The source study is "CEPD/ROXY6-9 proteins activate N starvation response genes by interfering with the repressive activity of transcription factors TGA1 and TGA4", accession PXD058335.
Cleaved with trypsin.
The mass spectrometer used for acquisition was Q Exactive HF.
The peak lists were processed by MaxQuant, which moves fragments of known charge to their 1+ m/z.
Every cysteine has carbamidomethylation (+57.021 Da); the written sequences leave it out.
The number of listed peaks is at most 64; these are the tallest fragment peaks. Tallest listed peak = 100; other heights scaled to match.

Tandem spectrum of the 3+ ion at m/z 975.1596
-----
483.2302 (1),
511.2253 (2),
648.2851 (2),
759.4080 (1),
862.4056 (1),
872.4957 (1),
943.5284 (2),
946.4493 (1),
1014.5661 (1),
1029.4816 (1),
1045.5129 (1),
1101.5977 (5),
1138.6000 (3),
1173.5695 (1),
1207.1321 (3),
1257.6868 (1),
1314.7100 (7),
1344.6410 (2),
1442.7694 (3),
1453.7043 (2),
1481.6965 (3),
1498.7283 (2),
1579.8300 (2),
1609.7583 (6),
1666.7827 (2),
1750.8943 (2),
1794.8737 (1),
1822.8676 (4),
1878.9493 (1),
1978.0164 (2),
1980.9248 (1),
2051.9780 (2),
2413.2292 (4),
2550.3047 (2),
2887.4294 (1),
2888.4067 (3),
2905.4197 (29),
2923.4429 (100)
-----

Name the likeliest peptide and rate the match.
- SATNHHGQIVQGNHQGGVSAALQQIQSR 99%

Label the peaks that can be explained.
- 2923.44: parent
- 1314.71: y13
- 1609.76: b15
- 1101.60: y10
- 2413.23: y23
- 1822.87: b18
- 1481.70: b14
- 1442.77: y14
- 1138.60: y22²⁺
- 1207.13: y23²⁺
- 1579.83: y15
- 648.29: b6
- 511.23: b5
- 2550.30: y24
- 1750.89: y17
- 1978.02: y19
- 1666.78: b16
- 1453.70: a14
- 2051.98: b21
- 943.53: y8
- 1344.64: b13
- 1014.57: y9
- 1173.57: b11
- 1257.69: y12
- 946.45: b9
- 483.23: a5
- 872.50: y7
- 759.41: y6
- 1980.92: b20
- 1878.95: y18
- 862.41: b17²⁺
- 1794.87: a18
- 1045.51: b10

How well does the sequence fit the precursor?
With a calculated m/z of 975.1592, the error comes to +0.4 ppm.

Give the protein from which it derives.
Transcriptional corepressor LEUNIG_HOMOLOG (LUH, O48847), residues 168 to 195; the same sequence is also encoded elsewhere (other genes: 3).

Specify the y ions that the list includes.
y6, y7, y8, y9, y10, y12, y13, y14, y15, y17, y18, y19, y22, y23 and y24.

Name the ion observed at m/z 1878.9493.
The ion observed at m/z 1878.9493 is y18. It represents the last 18 residues (QGNHQGGVSAALQQIQSR), charge 1+.